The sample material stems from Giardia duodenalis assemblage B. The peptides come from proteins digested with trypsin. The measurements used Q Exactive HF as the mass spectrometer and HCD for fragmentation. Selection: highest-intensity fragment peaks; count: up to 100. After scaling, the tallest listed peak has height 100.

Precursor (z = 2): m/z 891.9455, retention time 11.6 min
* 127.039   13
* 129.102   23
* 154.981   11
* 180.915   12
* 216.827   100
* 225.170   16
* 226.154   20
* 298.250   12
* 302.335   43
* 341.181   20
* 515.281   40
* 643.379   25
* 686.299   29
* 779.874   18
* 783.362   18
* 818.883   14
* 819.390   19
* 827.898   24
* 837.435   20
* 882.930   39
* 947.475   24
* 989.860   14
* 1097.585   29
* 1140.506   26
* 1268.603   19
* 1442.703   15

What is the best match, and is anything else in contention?
KPDSEEPKNDKPAEAK (secure)

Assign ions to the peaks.
515.28 (y5+) | 643.38 (y6+) | 1097.59 (y10+) | 1442.70 (y13+) | 827.90 (y15++) | 226.15 (b2+) | 341.18 (b3+) | 686.30 (b6+) | 783.36 (b7+) | 1140.51 (b10+) | 1268.60 (b11+) | 818.88 (b15++) | 129.10 (y1-H2O+) | 819.39 (y15-NH3++) | 882.93 (parent-H2O++)

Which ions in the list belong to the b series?
b2, b3, b6, b7, b10, b11 and b15.

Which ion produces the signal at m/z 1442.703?
The peak at m/z 1442.703 is the ion y13+, which here means the last 13 residues (SEEPKNDKPAEAK), charge 1+.

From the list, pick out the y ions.
y5, y6, y10, y13 and y15.

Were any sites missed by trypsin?
Yes, 1; the enzyme did not cut after K8.